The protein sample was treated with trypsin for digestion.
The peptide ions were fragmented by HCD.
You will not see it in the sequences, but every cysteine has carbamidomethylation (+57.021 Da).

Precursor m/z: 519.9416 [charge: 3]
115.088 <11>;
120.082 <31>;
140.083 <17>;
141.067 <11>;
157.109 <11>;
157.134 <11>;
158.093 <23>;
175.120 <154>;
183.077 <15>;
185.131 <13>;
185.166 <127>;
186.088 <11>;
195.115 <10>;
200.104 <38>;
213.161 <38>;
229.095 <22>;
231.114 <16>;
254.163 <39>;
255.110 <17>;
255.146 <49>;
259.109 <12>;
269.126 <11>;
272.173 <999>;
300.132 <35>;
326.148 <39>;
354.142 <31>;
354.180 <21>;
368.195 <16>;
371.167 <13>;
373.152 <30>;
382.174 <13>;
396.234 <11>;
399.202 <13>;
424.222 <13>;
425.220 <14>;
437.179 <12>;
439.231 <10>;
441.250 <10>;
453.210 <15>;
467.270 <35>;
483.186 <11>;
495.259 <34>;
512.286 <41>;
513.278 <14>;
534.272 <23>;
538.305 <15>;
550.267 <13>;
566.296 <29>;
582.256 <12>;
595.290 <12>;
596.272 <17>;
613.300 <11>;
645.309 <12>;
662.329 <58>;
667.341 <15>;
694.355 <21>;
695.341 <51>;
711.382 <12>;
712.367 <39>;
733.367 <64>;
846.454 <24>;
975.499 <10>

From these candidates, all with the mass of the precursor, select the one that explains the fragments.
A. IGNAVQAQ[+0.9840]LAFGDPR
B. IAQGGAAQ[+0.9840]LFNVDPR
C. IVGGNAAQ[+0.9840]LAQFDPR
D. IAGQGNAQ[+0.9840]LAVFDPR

C fits best. Matched b and y ions per candidate: 5 for A, 5 for B, 11 for C and 5 for D.

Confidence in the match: 0.98
Peaks accounted for:
immonium F: 120.082
y1-H2O: 157.109
internal-LA-CO: 157.134
y1-NH3: 158.093
y1: 175.120
internal-LA: 185.131
a2: 185.166
internal-NA: 186.088
internal-AQ: 200.104
b2: 213.161
internal-GGN: 229.095
y2-H2O: 254.163
y2-NH3: 255.146
y2: 272.173
internal-GGNA: 300.132
b5-NH3: 424.222
b5: 441.250
b6-NH3: 495.259
b6: 512.286
y4: 534.272
b7-NH3: 566.296
y5-NH3: 645.309
y5: 662.329
b8-H2O: 694.355
b8-NH3: 695.341
b8: 712.367
y6: 733.367
y7: 846.454
y8: 975.499